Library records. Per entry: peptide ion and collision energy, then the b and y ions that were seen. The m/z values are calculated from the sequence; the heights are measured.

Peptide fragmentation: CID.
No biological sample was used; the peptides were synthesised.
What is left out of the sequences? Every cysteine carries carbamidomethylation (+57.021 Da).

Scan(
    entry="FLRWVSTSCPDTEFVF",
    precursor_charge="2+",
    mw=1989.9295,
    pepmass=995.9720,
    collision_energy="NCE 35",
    x=[913.433,854.393,1137.551,702.409,863.898,977.520,890.488,1289.535,1579.721,789.441,790.364,1014.424,1101.456,1349.631,417.261,865.896,1202.503,1450.678,603.340,1726.789,922.438,1574.683,642.313,675.319,725.843,757.340,1388.604,412.223,1234.604,541.266],
    ab=[100.0,68.0,67.0,42.0,42.0,33.0,29.0,23.0,16.0,14.0,12.0,11.0,9.0,9.0,7.0,7.0,7.0,7.0,6.0,6.0,5.0,5.0,3.0,3.0,3.0,3.0,3.0,2.0,2.0,1.0],
    label=["b15(2+)","y7","b9","b5","b14(2+)","b8","b7","y11","b13","b6","b13(2+)","y8","y9","b11","b3","y14(2+)","y10","b12","b4","b14","y15(2+)","y13","y5","b11(2+)","b12(2+)","y6","y12","y3","b10","y4"]
)

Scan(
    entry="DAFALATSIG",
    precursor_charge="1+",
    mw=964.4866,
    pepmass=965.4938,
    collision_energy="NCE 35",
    x=[890.462,690.346,777.378,589.298],
    ab=[100.0,30.0,30.0,10.0],
    label=["b9","b7","b8","b6"]
)

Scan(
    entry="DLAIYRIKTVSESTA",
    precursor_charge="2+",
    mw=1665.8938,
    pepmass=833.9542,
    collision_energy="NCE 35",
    x=[973.583,1173.699,776.441,732.404,845.488,300.155,1254.669,1074.631,789.430,719.899,695.390,494.209,694.325,1091.605,1260.731,684.380,738.906,1389.774,413.239,822.420,935.504,587.353,593.278,1367.753,468.256,576.303,627.838,278.135,407.177,537.819,546.306,630.869,1438.790,423.248,487.295],
    ab=[100.0,86.0,60.0,37.0,34.0,21.0,19.0,17.0,16.0,15.0,14.0,13.0,12.0,12.0,10.0,9.0,9.0,8.0,7.0,7.0,7.0,5.0,5.0,4.0,3.0,3.0,3.0,2.0,2.0,2.0,2.0,2.0,2.0,1.0,1.0],
    label=["b8","b10","y14(2+)","b6","b7","b3","y11","b9","b14(2+)","y13(2+)","b12(2+)","y5","y7","y10","b11","y12(2+)","b13(2+)","b12","b4","y8","y9","b10(2+)","y6","y12","y9(2+)","b5","y11(2+)","y3","y4","b9(2+)","y10(2+)","b11(2+)","y13","b7(2+)","b8(2+)"]
)

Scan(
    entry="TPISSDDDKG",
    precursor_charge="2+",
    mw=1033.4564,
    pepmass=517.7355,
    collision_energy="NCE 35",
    x=[467.212,723.279,836.363,716.310,636.247,319.161,312.192,831.337,418.685,434.188,486.256,601.283,199.108,399.224,549.215,480.219,204.134,933.416],
    ab=[100.0,100.0,52.0,50.0,36.0,33.0,31.0,27.0,23.0,12.0,12.0,12.0,11.0,11.0,10.0,5.0,4.0,4.0],
    label=["y9(2+)","y7","y8","b7","y6","y3","b3","b8","y8(2+)","y4","b5","b6","b2","b4","y5","b9(2+)","y2","y9"]
)

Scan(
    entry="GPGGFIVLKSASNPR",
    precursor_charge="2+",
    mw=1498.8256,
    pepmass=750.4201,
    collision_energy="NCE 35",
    x=[631.316,872.495,971.563,759.411,1084.647,628.345,741.429,529.277,544.284,673.383,869.524,416.193,644.872,473.247,542.827,1228.668,616.362,956.556,272.172,721.909,1027.594,1114.625,386.215,614.838,1345.759,1231.716,269.124,486.285,1288.737,1325.721],
    ab=[100.0,90.0,87.0,61.0,31.0,25.0,25.0,21.0,21.0,15.0,13.0,12.0,12.0,11.0,11.0,11.0,8.0,8.0,7.0,7.0,6.0,5.0,4.0,4.0,4.0,3.0,2.0,2.0,2.0,1.0],
    label=["y6","y8","y9","y7","y10","b7","b8","b6","y5","y13(2+)","b9","b5","y12(2+)","y4","y10(2+)","b13","y11(2+)","b10","y2","y14(2+)","b11","b12","y3","b13(2+)","y13","y11","b4","y9(2+)","y12","b14"]
)

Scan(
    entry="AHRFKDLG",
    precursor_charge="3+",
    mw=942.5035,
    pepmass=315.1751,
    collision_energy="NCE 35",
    x=[436.741,434.743,304.150,365.204,368.211,378.201,290.160,209.103,183.106,189.123,320.688,579.314,256.640,432.245,640.368],
    ab=[100.0,67.4,58.4,49.4,49.4,47.2,30.3,15.7,6.7,6.7,4.5,3.4,2.2,2.2,2.2],
    label=["y7(2+)","b7(2+)","y3","b3","y6(2+)","b6(2+)","y5(2+)","b2","b3(2+)","y2","b5(2+)","y5","b4(2+)","y4","b5"]
)

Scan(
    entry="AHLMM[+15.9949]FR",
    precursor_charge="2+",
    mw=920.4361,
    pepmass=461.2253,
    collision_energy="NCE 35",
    x=[713.347,209.103,600.263,322.187,425.707,453.228,469.223,175.119,747.332],
    ab=[100.0,53.0,44.0,33.0,24.0,11.0,5.0,2.0,1.0],
    label=["y5","b2","y4","y2","y6(2+)","b4","y3","y1","b6"]
)

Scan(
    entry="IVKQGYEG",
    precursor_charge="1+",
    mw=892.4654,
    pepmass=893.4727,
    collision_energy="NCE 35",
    x=[681.320,818.441,689.398,469.313,553.225,780.389,368.145,526.335],
    ab=[100.0,60.0,54.0,40.0,23.0,10.0,4.0,4.0],
    label=["y6","b7","b6","b4","y5","y7","y3","b5"]
)

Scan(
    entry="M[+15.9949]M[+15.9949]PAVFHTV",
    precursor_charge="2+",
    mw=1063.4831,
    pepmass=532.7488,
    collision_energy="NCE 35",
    x=[770.420,474.209,295.078,503.261,423.685,562.236,602.330,385.713,463.168,846.364,709.305,356.193,219.134,459.231,673.367,392.131],
    ab=[100.0,55.0,53.0,19.0,18.0,13.0,12.0,8.0,8.0,8.0,7.0,6.0,5.0,4.0,3.0,2.0],
    label=["y7","b8(2+)","b2","y4","b7(2+)","b5","y5","y7(2+)","b4","b7","b6","y3","y2","y8(2+)","y6","b3"]
)

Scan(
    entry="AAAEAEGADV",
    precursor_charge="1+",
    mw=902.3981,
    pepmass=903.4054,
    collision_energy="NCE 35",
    x=[786.326,671.299,543.241,600.262,490.214,561.251,761.331,690.294,414.198,343.161,832.368],
    ab=[100.0,86.0,23.0,22.0,14.0,13.0,8.0,7.0,6.0,3.0,1.0],
    label=["b9","b8","b6","b7","y5","y6","y8","y7","b5","b4","y9"]
)

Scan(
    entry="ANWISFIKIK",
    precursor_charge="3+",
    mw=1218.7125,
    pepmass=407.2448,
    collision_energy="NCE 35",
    x=[517.823,424.784,368.242,574.845,186.087,372.167,388.292,324.726,501.376,735.476,147.113,648.444],
    ab=[100.0,21.0,20.0,11.0,10.0,4.0,4.0,2.0,2.0,2.0,1.0,1.0],
    label=["y8(2+)","y7(2+)","y6(2+)","y9(2+)","b2","b3","y3","y5(2+)","y4","y6","y1","y5"]
)

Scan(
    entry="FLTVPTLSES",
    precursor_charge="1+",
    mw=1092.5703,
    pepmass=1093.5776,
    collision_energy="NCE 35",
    x=[633.309,988.535,732.377,772.460,659.376,833.425,859.492,435.209],
    ab=[100.0,8.0,7.0,7.0,5.0,4.0,3.0,1.0],
    label=["y6","b9","y7","b7","b6","y8","b8","y4"]
)

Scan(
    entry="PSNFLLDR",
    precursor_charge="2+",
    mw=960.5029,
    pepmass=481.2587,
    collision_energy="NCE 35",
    x=[777.425,516.314,403.230,864.457,663.382,185.092,446.203,787.398,175.119,559.287,290.146,389.216,672.372,299.135,432.732,332.195],
    ab=[100.0,79.0,70.0,68.0,52.0,41.0,37.0,25.0,20.0,19.0,17.0,15.0,14.0,13.0,7.0,3.0],
    label=["y6","y4","y3","y7","y5","b2","b4","b7","y1","b5","y2","y6(2+)","b6","b3","y7(2+)","y5(2+)"]
)

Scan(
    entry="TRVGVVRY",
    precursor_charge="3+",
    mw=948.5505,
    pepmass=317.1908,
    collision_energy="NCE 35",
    x=[437.251,257.161,414.246,219.129,338.182,384.746,513.314,182.081,268.663,346.708,306.695,258.156,424.759,536.319,207.627,297.174,357.224,129.582,593.341],
    ab=[100.0,40.0,30.0,26.0,17.0,17.0,17.0,15.0,11.0,9.0,8.0,6.0,6.0,6.0,5.0,5.0,5.0,3.0,2.0],
    label=["y3","b5(2+)","b4","y3(2+)","y2","b7(2+)","b5","y1","y4(2+)","y6(2+)","b6(2+)","b2","y7(2+)","y4","b4(2+)","y5(2+)","b3","b2(2+)","y5"]
)